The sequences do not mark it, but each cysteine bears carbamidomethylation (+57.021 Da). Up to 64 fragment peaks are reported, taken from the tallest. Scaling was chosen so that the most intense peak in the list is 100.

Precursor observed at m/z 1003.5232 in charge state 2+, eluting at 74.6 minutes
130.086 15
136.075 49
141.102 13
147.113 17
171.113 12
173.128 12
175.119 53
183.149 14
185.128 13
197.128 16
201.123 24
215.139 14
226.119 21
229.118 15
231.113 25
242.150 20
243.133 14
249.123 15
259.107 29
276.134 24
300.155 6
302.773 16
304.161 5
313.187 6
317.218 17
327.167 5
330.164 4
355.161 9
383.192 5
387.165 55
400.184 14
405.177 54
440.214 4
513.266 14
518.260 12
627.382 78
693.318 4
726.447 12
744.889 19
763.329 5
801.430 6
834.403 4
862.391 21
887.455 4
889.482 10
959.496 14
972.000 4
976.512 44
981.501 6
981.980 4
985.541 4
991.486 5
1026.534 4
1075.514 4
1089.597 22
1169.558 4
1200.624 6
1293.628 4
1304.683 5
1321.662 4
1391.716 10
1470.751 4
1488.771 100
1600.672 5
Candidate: EFQLPSSQISM[Dioxidation]VPNVGLK, 90%
Modifications: dioxidation on M11 | Molecular formula: C88H144N22O29S | Calculated monoisotopic mass: 2005.0190 Da | Bonds covered: 11 of 17 | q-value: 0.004 | From protein: Bactericidal permeability-increasing protein (BPI, P17213) | Position in protein: 91-108 | Precursor neutral mass: 2005.032 Da
Fragment assignments:
130.086 15 y1-NH3
136.075 49 n/a
141.102 13 n/a
147.113 17 y1
171.113 12 int. GL
173.128 12 int. IS-CO
175.119 53 n/a
183.149 14 n/a
185.128 13 n/a
197.128 16 int. VP
201.123 24 int. IS
215.139 14 n/a
226.119 21 n/a
229.118 15 n/a
231.113 25 n/a
242.150 20 int. QL
243.133 14 n/a
249.123 15 a2
259.107 29 b2-H2O
276.134 24 int. FQ
300.155 6 n/a
302.773 16 n/a
304.161 5 n/a
313.187 6 n/a
317.218 17 y3
327.167 5 n/a
330.164 4 n/a
355.161 9 n/a
383.192 5 n/a
387.165 55 b3-H2O
400.184 14 int. PSSQ
405.177 54 b3
440.214 4 n/a
513.266 14 int. PSSQI
518.260 12 b4
627.382 78 y6
693.318 4 n/a
726.447 12 y7
744.889 19 y14²⁺
763.329 5 n/a
801.430 6 y15²⁺
834.403 4 n/a
862.391 21 n/a
887.455 4 n/a
889.482 10 y8
959.496 14 n/a
972.000 4 n/a
976.512 44 y9
981.501 6 n/a
981.980 4 n/a
985.541 4 n/a
991.486 5 n/a
1026.534 4 n/a
1075.514 4 n/a
1089.597 22 y10
1169.558 4 n/a
1200.624 6 y11-NH3
1293.628 4 n/a
1304.683 5 y12
1321.662 4 n/a
1391.716 10 y13
1470.751 4 y14-H2O
1488.771 100 y14
1600.672 5 n/a

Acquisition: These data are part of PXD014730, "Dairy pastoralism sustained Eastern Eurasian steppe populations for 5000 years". Source species: Homo sapiens. Ancient dental calculus from individuals at archaeological sites in the Eastern Eurasian steppe was analysed by shotgun proteomics to detect dietary milk proteins. The aim was to date the onset of ruminant and horse dairying across about 5000 years. Experimental condition: material: dental calculus; extract: demineralized, SP3 protein extraction. Digestion: trypsin. The experiment used Q Exactive as its mass spectrometer.